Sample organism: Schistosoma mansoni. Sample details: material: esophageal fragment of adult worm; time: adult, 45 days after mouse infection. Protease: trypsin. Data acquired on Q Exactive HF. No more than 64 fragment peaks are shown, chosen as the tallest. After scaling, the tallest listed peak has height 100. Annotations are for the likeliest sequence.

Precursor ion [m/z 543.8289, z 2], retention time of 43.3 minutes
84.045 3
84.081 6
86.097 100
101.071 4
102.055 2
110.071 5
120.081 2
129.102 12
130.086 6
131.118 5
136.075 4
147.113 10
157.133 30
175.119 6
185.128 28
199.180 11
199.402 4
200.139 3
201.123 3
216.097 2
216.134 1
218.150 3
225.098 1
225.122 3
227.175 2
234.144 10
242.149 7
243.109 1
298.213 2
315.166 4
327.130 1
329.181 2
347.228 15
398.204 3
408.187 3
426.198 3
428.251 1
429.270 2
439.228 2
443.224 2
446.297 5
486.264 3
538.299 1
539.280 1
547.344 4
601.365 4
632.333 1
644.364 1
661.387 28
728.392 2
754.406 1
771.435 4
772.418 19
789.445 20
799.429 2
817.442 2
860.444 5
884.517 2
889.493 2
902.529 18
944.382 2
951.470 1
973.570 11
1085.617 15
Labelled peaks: [(147.11, "y1"), (234.14, "y2"), (347.23, "y3"), (446.30, "y4"), (547.34, "y5"), (661.39, "y6"), (789.45, "y7"), (902.53, "y8"), (973.57, "y9"), (185.13, "b2"), (298.21, "b3"), (129.10, "y1-H2O"), (130.09, "y1-NH3"), (216.13, "y2-H2O"), (429.27, "y4-NH3"), (644.36, "y6-NH3"), (771.44, "y7-H2O"), (772.42, "y7-NH3"), (884.52, "y8-H2O"), (157.13, "a2"), (201.12, "TV internal"), (216.10, "NT internal"), (242.15, "LQ internal"), (243.11, "QN internal"), (315.17, "NTV internal"), (428.25, "NTVL internal"), (443.22, "QNTV internal"), (84.05, "immonium Q-NH3"), (84.08, "immonium K-NH3"), (86.10, "immonium L/I"), (101.07, "immonium Q")]
Match: LALQNTVLSK
Estimated probability: 99%
Competing matches: none in contention
Modified residues: none | Chemical formula: C48H87N13O15 | Calculated monoisotopic mass: 1085.6445 Da | Precursor error: -1.1 ppm | Intensity explained: 78% | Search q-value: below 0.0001 | Precursor neutral mass: 1085.643 Da | Order not shown by the fragments: none